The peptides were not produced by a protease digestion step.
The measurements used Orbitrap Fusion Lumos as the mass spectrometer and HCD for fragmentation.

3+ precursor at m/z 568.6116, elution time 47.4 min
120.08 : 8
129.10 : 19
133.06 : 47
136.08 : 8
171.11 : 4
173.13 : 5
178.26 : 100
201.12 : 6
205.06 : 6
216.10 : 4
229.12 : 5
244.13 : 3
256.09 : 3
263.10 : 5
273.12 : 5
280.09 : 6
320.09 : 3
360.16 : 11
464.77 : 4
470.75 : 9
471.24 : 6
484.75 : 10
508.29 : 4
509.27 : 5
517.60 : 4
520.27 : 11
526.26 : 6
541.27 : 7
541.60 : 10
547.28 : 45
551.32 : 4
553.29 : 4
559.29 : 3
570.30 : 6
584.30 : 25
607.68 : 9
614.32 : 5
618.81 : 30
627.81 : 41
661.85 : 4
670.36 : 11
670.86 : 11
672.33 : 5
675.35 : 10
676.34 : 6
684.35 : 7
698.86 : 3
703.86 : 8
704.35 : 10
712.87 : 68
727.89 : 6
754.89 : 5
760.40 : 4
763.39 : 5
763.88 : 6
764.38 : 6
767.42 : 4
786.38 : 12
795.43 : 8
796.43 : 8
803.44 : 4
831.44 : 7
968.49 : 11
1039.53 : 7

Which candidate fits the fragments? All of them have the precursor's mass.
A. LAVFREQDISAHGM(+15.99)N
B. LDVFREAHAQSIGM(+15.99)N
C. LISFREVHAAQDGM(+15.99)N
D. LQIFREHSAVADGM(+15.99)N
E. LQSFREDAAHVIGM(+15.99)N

Option B: LDVFREAHAQSIGM(+15.99)N. Series b and y, matched ions: 5 for A, 14 for B, 5 for C, 5 for D and 6 for E.

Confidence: almost certain
Peak assignments: 120.08 is imm F | 133.06 is y1 | 171.11 is int(IG) | 201.12 is a2 | 205.06 is int(GM(+15.99)) | 216.10 is y2-CH4SO | 229.12 is b2 | 273.12 is y3-CH4SO | 280.09 is y2 | 320.09 is y3-NH3 | 484.75 is b8++ | 520.27 is b9++ | 547.28 is precursor-CH4SO+++ | 584.30 is b10++ | 618.81 is b11-H2O++ | 627.81 is b11++ | 672.33 is y7-CH4SO | 675.35 is b12-H2O++ | 684.35 is b12++ | 703.86 is b13-H2O++ | 704.35 is b13-NH3++ | 712.87 is b13++ | 760.40 is b6 | 786.38 is b14++ | 803.44 is a7 | 831.44 is b7 | 968.49 is b8 | 1039.53 is b9